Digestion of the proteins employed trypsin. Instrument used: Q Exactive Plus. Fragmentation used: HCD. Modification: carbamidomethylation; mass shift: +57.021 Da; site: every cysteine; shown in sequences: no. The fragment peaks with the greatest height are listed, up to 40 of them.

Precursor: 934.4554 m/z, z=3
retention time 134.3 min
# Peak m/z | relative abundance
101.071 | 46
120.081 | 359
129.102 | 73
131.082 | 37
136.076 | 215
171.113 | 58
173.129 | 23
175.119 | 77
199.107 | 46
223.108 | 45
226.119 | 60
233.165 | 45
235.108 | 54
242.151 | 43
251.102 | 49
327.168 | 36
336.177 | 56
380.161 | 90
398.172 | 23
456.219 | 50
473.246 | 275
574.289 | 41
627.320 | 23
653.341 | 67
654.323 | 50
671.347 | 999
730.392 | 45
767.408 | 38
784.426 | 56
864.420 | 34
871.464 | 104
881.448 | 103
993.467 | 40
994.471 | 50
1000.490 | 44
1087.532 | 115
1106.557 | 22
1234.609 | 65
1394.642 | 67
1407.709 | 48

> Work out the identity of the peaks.
175.119 → y1
473.246 → y4
574.289 → y5
671.347 → y6
336.177 → y6 2+
784.426 → y7
871.464 → y8
1000.490 → y9
1087.532 → y10
1234.609 → y11
1394.642 → y12
767.408 → b6
881.448 → b7
1106.557 → b9
1407.709 → b12
456.219 → y4-NH3
653.341 → y6-H2O
654.323 → y6-NH3
327.168 → y6-H2O 2+
864.420 → b7-NH3
171.113 → int(PT-CO)
199.107 → int(PT)
223.108 → int(YS-CO)
226.119 → int(PQ)
235.108 → int(SF)
242.151 → int(LQ)
251.102 → int(YS)
380.161 → int(YSF-H2O)
398.172 → int(YSF)
101.071 → imm(Q)
120.081 → imm(F)
136.076 → imm(Y)

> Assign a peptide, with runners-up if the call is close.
{"KYSFLQNPQTSLCFSESIPTPSNR": "confident, 99%"}

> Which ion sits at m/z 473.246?
m/z: 473.246 | Ion: y4 | Description: the last 4 residues (PSNR), charge 1+

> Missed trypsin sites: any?
Missed cleavage count: 1; located after K1.

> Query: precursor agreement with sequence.
The error is -1.7 ppm, given a calculated m/z of 934.4570.